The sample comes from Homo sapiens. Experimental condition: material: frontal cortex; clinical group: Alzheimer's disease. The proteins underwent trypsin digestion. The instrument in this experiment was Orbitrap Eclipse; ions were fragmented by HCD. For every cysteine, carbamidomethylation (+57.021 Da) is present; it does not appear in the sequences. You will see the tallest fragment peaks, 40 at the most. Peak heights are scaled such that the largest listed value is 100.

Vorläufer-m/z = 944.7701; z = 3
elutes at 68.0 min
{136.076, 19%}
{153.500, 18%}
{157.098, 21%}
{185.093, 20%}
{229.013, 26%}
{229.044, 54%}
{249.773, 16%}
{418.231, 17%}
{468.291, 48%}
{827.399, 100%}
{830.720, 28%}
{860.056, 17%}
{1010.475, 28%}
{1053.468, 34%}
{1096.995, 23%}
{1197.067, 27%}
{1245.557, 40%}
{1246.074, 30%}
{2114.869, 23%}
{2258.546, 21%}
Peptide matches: {"ASPSPSLSSYSDPDSGHYCQLQPPVR": "60%", "something else": "40%"}
Precursor neutral mass: 2831.288 Da
Annotation: y4 (468.291) | y14++ (827.399) | y18++ (1053.468) | y19++ (1096.995) | y21++ (1197.067) | y22++ (1245.557) | int(SP-CO) (157.098) | int(SP) (185.093) | Y immonium (136.076)